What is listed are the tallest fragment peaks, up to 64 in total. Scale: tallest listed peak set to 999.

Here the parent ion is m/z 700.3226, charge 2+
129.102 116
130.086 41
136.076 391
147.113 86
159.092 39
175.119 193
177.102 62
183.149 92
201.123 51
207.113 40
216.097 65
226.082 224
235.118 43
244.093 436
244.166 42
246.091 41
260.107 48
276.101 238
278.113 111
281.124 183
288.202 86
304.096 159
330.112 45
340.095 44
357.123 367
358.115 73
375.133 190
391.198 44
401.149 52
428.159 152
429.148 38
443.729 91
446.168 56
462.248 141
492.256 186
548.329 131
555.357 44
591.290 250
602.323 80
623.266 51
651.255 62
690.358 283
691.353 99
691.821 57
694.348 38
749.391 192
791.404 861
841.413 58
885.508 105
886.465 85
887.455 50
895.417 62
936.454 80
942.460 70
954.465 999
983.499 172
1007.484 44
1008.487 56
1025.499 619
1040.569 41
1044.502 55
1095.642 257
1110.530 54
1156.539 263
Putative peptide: ENMAYTVEC[Propionamide]LR, fairly confident
Intensity explained: 66%
Bonds covered: 9 of 10
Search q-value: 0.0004
Source protein: Cytochrome b-c1 complex subunit 2, mitochondrial (UQCRC2, P22695)
Organism: Homo sapiens
Precursor neutral mass: 1398.631 Da
Order taken from the database: E1-N2
Peaks accounted for: y1+ 175.119, y2+ 288.202, y3+ 462.248, y4+ 591.290, y5+ 690.358, y6+ 791.404, y7+ 954.465, y8+ 1025.499, y9+ 1156.539, b2+ 244.093, b3+ 375.133, b4+ 446.168, y7-H2O+ 936.454, y8-H2O+ 1007.484, y8-NH3+ 1008.487, b2-H2O+ 226.082, b3-H2O+ 357.123, b4-H2O+ 428.159, b4-NH3+ 429.148, a2+ 216.097, internal-TV 201.123, internal-NM 246.091, internal-EC[Propionamide]-CO 276.101, internal-EC[Propionamide] 304.096, imm Y 136.076

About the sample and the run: The biological source of the sample is Homo sapiens. Recorded for this sample: strain: HEK-293T; material: cells; genotype: Flag empty vector; treatment: anti-Flag immunoprecipitation; time: 48 h after transfection; extract: Flag M2-agarose pull-down, SDS-PAGE. Enzyme: trypsin. The mass spectrometer used was Orbitrap Fusion Lumos, with HCD as the fragmentation method.